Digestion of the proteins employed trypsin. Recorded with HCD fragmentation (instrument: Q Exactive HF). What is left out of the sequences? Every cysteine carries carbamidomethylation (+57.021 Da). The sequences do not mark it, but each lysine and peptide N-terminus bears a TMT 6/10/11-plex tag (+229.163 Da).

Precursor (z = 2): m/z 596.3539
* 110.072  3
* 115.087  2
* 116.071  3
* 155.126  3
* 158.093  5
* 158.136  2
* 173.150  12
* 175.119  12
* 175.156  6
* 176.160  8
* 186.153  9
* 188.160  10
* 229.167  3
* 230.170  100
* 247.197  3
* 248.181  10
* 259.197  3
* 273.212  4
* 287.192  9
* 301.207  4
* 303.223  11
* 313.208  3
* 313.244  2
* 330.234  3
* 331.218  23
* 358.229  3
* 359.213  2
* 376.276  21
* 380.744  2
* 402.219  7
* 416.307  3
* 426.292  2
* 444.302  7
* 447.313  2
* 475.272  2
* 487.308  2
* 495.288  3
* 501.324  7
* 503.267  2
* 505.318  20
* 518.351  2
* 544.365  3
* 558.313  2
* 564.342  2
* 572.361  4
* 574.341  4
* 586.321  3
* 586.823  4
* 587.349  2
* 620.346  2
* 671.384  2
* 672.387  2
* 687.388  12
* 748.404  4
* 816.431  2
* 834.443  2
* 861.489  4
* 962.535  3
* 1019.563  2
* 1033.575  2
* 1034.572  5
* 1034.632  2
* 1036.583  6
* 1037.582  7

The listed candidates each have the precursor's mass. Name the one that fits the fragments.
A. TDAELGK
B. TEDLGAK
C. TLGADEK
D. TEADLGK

C - TLGADEK.

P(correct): 0.99
Annotation: 230.17 tag ion | 303.22 a1 | 331.22 b1 | 376.28 y1 | 416.31 a2 | 426.29 b2-H2O | 444.30 b2 | 487.31 y2-H2O | 501.32 b3 | 505.32 y2 | 544.37 a4 | 572.36 b4 | 587.35 parent-H2O 2+ | 620.35 y3 | 687.39 b5 | 748.40 y5 | 816.43 b6 | 861.49 y6